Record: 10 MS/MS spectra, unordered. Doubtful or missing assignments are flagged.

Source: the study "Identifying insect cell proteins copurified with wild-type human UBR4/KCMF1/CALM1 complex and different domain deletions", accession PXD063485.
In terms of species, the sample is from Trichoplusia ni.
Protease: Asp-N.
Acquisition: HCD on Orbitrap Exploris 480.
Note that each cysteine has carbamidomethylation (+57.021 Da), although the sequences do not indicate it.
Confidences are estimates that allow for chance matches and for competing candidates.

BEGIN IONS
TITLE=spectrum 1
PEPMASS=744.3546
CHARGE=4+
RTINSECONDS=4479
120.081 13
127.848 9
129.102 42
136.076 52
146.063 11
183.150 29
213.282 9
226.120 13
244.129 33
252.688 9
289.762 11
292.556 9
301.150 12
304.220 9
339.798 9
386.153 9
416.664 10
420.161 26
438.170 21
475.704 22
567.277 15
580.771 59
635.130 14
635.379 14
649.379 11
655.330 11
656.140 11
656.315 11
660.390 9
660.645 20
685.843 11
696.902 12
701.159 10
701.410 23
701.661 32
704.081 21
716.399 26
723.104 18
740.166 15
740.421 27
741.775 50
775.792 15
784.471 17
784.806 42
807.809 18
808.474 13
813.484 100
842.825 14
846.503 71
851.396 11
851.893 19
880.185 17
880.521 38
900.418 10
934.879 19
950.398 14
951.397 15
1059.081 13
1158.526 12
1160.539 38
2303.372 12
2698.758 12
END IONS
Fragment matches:
b10 2+: 580.771
b10: 1160.539
y3: 244.129
b8 2+: 475.704
b15 2+ isotope: 851.893
b8 isotope: 951.397
b8: 950.398
y3-H2O: 226.120
y4: 301.150
b12 2+: 685.843
b15 2+: 851.396
Proposed peptide: DSRKSCTDPIPLCGNICAKPLQCGPAG with an M+2 precursor (prob. 90%)

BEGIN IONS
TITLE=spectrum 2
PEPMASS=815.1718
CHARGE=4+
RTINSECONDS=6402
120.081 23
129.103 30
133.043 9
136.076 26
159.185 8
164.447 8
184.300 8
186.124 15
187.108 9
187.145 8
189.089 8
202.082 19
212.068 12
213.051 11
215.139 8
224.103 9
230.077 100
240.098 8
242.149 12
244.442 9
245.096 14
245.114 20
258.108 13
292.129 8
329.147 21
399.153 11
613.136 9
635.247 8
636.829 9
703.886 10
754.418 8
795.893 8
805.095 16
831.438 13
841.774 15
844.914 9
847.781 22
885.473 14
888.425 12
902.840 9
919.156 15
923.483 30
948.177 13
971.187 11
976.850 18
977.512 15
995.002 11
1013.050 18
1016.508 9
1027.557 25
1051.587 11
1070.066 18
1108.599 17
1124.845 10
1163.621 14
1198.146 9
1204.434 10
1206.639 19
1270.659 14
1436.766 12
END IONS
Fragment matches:
b2: 230.077
y1-H2O: 129.103
y9: 923.483
Imm-F: 120.081
b3: 329.147
y25 2+: 1206.639
a2: 202.082
y30 3+: 976.850
y22 2+: 1070.066
y11: 1108.599
y26 2+: 1270.659
b2-H2O: 212.068
int. AAV: 242.149
y15: 1436.766
y10: 1051.587
b2-NH3: 213.051
b4-NH3: 399.153
b21-H2O 2+: 1016.508
y16 2+: 754.418
Proposed peptide: DNVSSTIQSSVDTTKSVASAAVGKGTELFGTAK with an M+1 precursor (prob. 90%)

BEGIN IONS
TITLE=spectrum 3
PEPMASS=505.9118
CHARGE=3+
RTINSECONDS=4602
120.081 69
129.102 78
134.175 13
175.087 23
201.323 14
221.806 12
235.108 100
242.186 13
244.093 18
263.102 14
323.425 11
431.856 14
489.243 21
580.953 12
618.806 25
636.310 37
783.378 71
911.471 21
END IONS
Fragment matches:
a2: 235.108
y6: 783.378
Imm-F: 120.081
y5: 636.310
y10-NH3 2+: 618.806
y7: 911.471
y4: 489.243
int. QD: 244.093
b2: 263.102
Proposed peptide: DFQDVKFFENRA (prob. 90%)

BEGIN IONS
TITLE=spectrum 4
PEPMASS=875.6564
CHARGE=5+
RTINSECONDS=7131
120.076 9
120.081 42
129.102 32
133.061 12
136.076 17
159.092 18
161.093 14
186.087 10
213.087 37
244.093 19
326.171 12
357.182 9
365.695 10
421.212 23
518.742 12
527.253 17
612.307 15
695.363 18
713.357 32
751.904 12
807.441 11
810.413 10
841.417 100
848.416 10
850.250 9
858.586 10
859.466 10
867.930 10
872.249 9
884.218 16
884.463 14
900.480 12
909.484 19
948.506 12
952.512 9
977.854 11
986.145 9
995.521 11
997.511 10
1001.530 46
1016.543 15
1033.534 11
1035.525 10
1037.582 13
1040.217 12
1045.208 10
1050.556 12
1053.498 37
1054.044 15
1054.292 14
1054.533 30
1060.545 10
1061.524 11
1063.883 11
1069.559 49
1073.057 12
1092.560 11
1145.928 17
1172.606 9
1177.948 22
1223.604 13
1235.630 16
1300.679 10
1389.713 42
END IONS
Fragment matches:
b7: 841.417
y28 3+: 1069.559
y26 3+: 1001.530
y12: 1389.713
Imm-F: 120.081
int. PD: 213.087
b9: 1053.498
b6: 713.357
b7 2+: 421.212
y31 3+: 1177.948
b2: 244.093
Imm-W: 159.092
y12 2+: 695.363
Imm-Y: 136.076
b9 2+: 527.253
b11 2+: 612.307
y2: 161.093
b11: 1223.604
int. PDL: 326.171
b9-NH3 2+: 518.742
y27 3+: 1050.556
y13 2+: 751.904
y14-NH3 2+: 807.441
y25 3+: 977.854
int. NA: 186.087
y18 2+: 1060.545
y15 2+: 859.466
y16 2+: 952.512
Proposed peptide: DQLRAEQPDLGFAELTRQLASEWSKLPAEEKRQYLNAA with an M+2 precursor (prob. 80%); alternatively DQLRAEQPDLGFAELTRQ(deam)LASEWSKLPAEEKRQYLNAA with an M+1 precursor (prob. 5%)
The 1 Da shift has two readings: isotope or deamidation.

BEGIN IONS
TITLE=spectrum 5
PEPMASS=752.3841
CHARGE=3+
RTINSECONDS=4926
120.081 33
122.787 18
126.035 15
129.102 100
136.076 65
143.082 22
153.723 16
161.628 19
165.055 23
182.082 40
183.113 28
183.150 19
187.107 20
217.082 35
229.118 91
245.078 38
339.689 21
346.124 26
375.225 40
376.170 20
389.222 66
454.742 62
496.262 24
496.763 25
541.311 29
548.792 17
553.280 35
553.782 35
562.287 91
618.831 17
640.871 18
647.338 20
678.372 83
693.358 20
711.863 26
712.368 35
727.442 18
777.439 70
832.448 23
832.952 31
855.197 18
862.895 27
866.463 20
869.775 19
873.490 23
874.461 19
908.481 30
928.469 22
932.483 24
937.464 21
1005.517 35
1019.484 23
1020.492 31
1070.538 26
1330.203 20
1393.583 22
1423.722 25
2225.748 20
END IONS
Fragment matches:
y2-H2O: 229.118
b10 2+: 562.287
b6: 678.372
b7: 777.439
b7 2+: 389.222
b8 2+: 454.742
int. DE: 245.078
b10-NH3 2+: 553.782
b10-H2O 2+: 553.280
int. TD: 217.082
b13 2+ isotope: 712.368
b15 2+ isotope: 832.952
b8: 908.481
b5: 541.311
int. TDE: 346.124
b13 2+: 711.863
b9-H2O 2+ isotope: 496.763
b9-H2O 2+: 496.262
y9: 1019.484
b15 2+: 832.448
b2: 143.082
b6 2+: 339.689
b12 2+: 647.338
y3: 376.170
b16-NH3 2+: 874.461
b11 2+: 618.831
Proposed peptide: AAELRHVMTNLGEKLTDEEV (prob. 99%)

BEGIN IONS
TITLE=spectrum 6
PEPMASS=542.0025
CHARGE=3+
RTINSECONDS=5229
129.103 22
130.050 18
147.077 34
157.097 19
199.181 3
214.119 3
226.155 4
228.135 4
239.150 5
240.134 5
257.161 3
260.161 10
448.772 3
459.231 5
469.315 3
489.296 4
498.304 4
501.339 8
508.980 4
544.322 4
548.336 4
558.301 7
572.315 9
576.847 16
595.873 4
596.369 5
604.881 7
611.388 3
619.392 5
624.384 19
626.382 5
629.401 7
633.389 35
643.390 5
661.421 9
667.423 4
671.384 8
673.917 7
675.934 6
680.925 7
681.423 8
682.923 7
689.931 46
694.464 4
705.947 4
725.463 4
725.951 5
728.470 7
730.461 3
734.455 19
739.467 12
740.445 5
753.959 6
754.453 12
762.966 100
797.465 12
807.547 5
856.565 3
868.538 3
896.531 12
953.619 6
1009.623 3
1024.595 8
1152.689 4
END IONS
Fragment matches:
y14 2+: 762.966
y1: 147.077
a2: 129.103
y13 2+: 734.455
b2: 157.097
y1-NH3: 130.050
y14-NH3 2+: 754.453
b14 2+: 739.467
b9: 896.531
y2: 260.161
b7: 671.384
y4: 501.339
y6: 728.470
b13-H2O 2+: 673.917
y5: 629.401
b6: 558.301
b13 2+: 682.923
y14-H2O 2+: 753.959
y8: 953.619
a7: 643.390
b12 2+: 626.382
b10-H2O 2+: 489.296
y12 2+: 705.947
b10 2+: 498.304
int. PK: 226.155
y14 3+: 508.980
int. PKVQKL: 694.464
int. VQ: 228.135
int. VQKL: 469.315
b14-H2O 2+: 730.461
a9: 868.538
b3: 214.119
b9 2+: 448.772
y7: 856.565
int. QK: 257.161
Proposed peptide: VGGSTRIPKVQKLLQ (prob. 99%)

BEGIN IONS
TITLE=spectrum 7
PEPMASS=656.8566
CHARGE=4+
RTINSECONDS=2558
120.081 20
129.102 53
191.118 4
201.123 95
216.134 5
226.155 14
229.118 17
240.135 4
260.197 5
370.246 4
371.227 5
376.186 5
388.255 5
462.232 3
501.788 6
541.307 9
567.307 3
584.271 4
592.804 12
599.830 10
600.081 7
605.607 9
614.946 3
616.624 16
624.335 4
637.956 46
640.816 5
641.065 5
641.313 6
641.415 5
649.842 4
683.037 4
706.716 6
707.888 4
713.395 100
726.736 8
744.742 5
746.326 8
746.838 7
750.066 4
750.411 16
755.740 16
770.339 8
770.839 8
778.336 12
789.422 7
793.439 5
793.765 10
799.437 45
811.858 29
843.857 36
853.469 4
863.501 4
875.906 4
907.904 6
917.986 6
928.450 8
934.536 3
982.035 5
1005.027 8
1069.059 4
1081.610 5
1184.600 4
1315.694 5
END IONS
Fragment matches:
a2: 201.123
y20 3+: 799.437
Imm-F: 120.081
b2: 229.118
y19 3+: 750.411
y20 4+: 599.830
y18 3+: 726.736
y13 2+: 789.422
y20 4+ isotope: 600.081
y8 2+: 501.788
y15 2+: 917.986
y16 2+: 982.035
b3: 376.186
y2: 260.197
y3: 388.255
y11: 1315.694
y3-NH3: 371.227
y12 2+: 707.888
y11-NH3 2+: 649.842
y14 2+: 853.469
y3-H2O: 370.246
Proposed peptide: DIFASKKEKYVPSEQRKSDQKL (prob. 99%)

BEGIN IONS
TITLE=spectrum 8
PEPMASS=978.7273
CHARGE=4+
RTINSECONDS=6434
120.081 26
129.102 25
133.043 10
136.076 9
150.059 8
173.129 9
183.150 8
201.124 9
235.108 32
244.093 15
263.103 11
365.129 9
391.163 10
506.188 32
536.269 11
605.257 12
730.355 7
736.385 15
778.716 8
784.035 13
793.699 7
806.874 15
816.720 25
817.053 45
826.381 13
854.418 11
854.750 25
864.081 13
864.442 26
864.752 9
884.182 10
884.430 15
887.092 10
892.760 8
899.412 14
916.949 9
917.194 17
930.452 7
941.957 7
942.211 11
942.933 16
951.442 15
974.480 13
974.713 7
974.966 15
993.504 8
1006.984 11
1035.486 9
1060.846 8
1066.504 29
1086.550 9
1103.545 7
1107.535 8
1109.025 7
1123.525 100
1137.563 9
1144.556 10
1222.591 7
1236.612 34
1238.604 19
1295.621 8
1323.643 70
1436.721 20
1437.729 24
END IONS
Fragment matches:
y10: 1123.525
y12: 1323.643
y11: 1236.612
a2: 235.108
b4: 506.188
y9: 1066.504
Imm-F: 120.081
y7: 864.442
y13 isotope: 1437.729
y13: 1436.721
b16 2+: 942.933
y6: 736.385
int. QD: 244.093
b13 2+: 806.874
b15 2+: 899.412
b14-H2O 2+: 826.381
b5: 605.257
y4: 536.269
b2: 263.103
b17 2+: 1006.984
b3: 391.163
Imm-C(cam): 133.043
int. IS-CO: 173.129
int. IS: 201.124
b18 2+: 1035.486
int. GFC: 365.129
y1: 150.059
b23 3+: 892.760
b24 3+: 930.452
b19 2+: 1109.025
y17-NH3 2+: 941.957
Proposed peptide: DFQDVKFFENRAN(deam)GQSKGFCVISLGSDQSIRMVM (prob. 75%); alternatively DFQDVKFFEN(deam)RANGQSKGFCVISLGSDQSIRMVM (prob. 10%)
The site of the modification is ambiguous.

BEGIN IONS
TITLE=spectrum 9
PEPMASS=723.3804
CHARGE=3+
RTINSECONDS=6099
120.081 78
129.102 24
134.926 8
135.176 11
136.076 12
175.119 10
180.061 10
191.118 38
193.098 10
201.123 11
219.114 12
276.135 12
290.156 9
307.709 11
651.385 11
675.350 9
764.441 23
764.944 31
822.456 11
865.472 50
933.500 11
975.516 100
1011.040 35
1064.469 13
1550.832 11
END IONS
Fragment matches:
y17 2+: 975.516
Imm-F: 120.081
y15 2+: 865.472
a2: 191.118
y18 2+: 1011.040
y13 2+ isotope: 764.944
y13 2+: 764.441
Imm-Y: 136.076
b2: 219.114
b3: 276.135
y1: 175.119
Proposed peptide: FAGYSDNIIRVWQVSVSAR (prob. 90%)

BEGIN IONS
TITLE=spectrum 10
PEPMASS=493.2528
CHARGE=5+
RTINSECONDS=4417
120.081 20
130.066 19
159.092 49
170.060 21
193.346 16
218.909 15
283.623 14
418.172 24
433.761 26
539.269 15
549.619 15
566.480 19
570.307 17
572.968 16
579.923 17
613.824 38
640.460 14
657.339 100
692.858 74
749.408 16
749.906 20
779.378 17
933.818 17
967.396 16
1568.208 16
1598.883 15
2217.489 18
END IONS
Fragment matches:
y11 2+: 657.339
y12 2+: 692.858
Imm-W: 159.092
y10 2+: 613.824
y6 2+: 433.761
b7-NH3 2+: 418.172
y9 2+: 570.307
Proposed peptide: WSPHNETILASSGTDRRLHVW (prob. 90%)